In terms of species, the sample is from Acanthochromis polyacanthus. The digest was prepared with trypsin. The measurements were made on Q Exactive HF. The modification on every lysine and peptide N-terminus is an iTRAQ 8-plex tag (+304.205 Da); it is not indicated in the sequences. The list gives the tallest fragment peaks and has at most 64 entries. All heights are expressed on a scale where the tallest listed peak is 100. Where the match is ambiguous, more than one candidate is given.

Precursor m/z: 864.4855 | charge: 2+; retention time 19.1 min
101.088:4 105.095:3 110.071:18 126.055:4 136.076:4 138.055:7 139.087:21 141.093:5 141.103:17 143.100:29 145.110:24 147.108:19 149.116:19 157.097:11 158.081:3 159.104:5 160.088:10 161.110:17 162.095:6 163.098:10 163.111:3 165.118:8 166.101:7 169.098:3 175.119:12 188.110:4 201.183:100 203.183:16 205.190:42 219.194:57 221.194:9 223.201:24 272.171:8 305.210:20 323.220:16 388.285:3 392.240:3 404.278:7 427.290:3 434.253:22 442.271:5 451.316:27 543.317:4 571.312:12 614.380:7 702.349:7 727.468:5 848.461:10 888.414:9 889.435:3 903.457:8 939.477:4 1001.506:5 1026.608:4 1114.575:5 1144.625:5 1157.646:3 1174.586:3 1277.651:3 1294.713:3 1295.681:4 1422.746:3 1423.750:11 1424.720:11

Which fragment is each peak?
ion	m/z
y1 +K	451.316
y2 +Y	614.380
y3 +L	727.468
y6 +GEI	1026.608
y7 +M	1157.646
y8 +H	1294.713
b1 +E	434.253
b2 +H	571.312
b3 +M	702.349
b5 +GE	888.414
b6 +I	1001.506
b7 +L	1114.575
b8 +Y	1277.651
a2	543.317
immonium H	110.071
immonium Y	136.076
cleaved tag	305.210

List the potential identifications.
EHMGEILYK (confident, 99%)

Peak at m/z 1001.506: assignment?
The ion b6 accounts for m/z 1001.506: the first 6 residues (EHMGEI), charge 1+.